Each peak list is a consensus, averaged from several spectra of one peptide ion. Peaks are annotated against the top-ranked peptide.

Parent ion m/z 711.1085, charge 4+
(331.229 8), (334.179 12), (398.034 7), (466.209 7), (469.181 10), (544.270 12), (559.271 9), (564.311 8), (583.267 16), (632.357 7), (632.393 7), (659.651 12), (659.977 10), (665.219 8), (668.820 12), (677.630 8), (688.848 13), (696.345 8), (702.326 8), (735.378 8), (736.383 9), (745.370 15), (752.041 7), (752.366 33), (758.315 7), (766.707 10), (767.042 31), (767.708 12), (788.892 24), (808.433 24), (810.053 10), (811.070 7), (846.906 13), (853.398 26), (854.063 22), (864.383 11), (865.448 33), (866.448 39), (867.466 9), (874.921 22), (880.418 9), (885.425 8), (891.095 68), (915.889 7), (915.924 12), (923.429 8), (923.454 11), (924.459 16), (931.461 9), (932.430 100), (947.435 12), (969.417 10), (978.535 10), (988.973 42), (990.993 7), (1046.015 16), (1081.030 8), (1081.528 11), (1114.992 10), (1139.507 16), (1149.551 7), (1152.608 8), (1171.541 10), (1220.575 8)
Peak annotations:
- 331.229: y3
- 469.181: int(MEHA)
- 544.270: b5
- 564.311: y10-18^2
- 632.393: y6
- 659.651: y18^3
- 659.977: y18^3 13C
- 736.383: y13-18^2
- 745.370: y13^2
- 752.366: b7
- 766.707: y21^3
- 788.892: y14^2
- 853.398: y23^3
- 865.448: b8
- 874.921: y16^2
- 891.095: y24^3
- 923.429: y17-18^2
- 932.430: y17^2
- 978.535: b9
- 988.973: y18^2
- 1081.030: y20^2
- 1081.528: y20^2 13C
- 1149.551: y21^2
Hits: {"AVLMEHALIN[+0.9840]GDSNTERPMETSILAK": "90%"}
PTMs: deamidation on N10
Molecular formula: C120H201N33O42S2
Calculated mass: 2840.4048 Da
Cleavages seen: 12 of 25
Order taken from the database: A1-V2, M4-E5, G11-D12, N14-E20, T21-I23, L24-K26

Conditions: The sample comes from Zea mays. Fragmentation = CID.